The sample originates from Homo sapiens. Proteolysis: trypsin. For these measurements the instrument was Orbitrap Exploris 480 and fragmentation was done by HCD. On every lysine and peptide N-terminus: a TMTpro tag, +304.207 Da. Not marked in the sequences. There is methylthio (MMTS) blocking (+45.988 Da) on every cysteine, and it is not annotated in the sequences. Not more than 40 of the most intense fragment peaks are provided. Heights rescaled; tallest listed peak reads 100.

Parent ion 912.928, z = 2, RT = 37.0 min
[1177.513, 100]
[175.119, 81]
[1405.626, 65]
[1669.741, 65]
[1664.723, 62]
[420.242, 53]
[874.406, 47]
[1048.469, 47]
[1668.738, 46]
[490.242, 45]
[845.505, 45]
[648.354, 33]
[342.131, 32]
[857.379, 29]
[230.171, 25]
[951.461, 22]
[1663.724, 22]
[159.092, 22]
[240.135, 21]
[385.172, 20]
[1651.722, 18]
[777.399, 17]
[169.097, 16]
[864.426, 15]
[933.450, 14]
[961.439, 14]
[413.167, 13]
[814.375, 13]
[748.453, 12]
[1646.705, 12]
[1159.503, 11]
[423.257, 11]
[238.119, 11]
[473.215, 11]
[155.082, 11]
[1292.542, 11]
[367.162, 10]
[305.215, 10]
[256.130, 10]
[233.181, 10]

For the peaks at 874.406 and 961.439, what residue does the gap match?
Difference 87.033, in line with serine (S) (residue mass 87.032).

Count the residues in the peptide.
Length: 13 residues.

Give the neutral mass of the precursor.
Applying (m/z − 1.00728) × 2 yields 1823.841 Da.

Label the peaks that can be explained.
155.082  internal PG
159.092  imm(W)
175.119  y1
238.119  internal PGT-H2O
256.130  internal PGT
305.215  cleaved tag
385.172  internal PGTE
420.242  b1
473.215  y3-NH3
490.242  y3
648.354  b3
777.399  b4
857.379  y7-NH3
864.426  b5
874.406  y7
933.450  b6-H2O
951.461  b6
961.439  y8
1048.469  y9
1159.503  y10-H2O
1177.513  y10
1292.542  y11
1405.626  y12

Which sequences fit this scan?
DIDESSPGTEWER (secure, 99%)